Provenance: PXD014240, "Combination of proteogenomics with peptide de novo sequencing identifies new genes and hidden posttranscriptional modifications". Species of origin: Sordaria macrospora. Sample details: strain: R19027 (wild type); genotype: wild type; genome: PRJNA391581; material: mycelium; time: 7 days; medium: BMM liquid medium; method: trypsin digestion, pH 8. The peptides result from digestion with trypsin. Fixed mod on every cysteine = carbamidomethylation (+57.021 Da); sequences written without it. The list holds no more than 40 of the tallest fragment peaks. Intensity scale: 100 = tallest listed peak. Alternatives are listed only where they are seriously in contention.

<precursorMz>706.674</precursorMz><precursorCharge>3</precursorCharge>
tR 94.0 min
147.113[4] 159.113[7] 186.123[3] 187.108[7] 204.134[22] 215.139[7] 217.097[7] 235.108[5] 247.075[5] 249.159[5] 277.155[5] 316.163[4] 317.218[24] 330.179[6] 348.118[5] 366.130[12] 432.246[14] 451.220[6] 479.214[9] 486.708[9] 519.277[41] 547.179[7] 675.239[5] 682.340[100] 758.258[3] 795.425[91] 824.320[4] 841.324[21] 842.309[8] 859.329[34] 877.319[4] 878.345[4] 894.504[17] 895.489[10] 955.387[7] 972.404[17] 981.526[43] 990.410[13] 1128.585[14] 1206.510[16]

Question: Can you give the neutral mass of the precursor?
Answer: 2117.000 Da; that is (m/z − 1.00728) times 3.

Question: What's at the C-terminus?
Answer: Lysine, i.e. K.

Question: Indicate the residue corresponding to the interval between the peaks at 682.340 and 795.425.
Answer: The gap amounts to 113.085; the matching residue is leucine or isoleucine (L/I) at residue mass 113.084.

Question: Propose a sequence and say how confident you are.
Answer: MDGNEQTTLFSVLYSDIGK
Estimated confidence: near certain
Other possibilities: none close

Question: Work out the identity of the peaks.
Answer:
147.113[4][y1+] 159.113[7][y3++] 186.123[3][y2-H2O+] 187.108[7][y2-NH3+] 204.134[22][y2+] 215.139[7][TL internal] 217.097[7][FS-H2O internal] 235.108[5][FS internal] 247.075[5][b2+] 249.159[5][LY-CO internal] 277.155[5][LY internal] 316.163[4][?] 317.218[24][y3+] 330.179[6][?] 348.118[5][YSD-H2O internal] 366.130[12][YSD internal] 432.246[14][y4+] 451.220[6][?] 479.214[9][LYSD internal] 486.708[9][?] 519.277[41][y5+] 547.179[7][b5+] 675.239[5][b6+] 682.340[100][y6+] 758.258[3][?] 795.425[91][y7+] 824.320[4][?] 841.324[21][?] 842.309[8][?] 859.329[34][b8-H2O+] 877.319[4][?] 878.345[4][?] 894.504[17][?] 895.489[10][?] 955.387[7][?] 972.404[17][b9-H2O+] 981.526[43][y9+] 990.410[13][?] 1128.585[14][y10+] 1206.510[16][b11-H2O+]

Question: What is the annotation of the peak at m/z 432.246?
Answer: m/z 432.246 is due to y4+, that is, the last 4 residues (DIGK), charge 1+.

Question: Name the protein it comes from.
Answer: LYC1 C-terminal domain-containing protein (SMACR_03064, A0A8S8ZV68), residues 169 to 187.

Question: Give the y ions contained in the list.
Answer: y1, y2, y3, y4, y5, y6, y7, y9 and y10.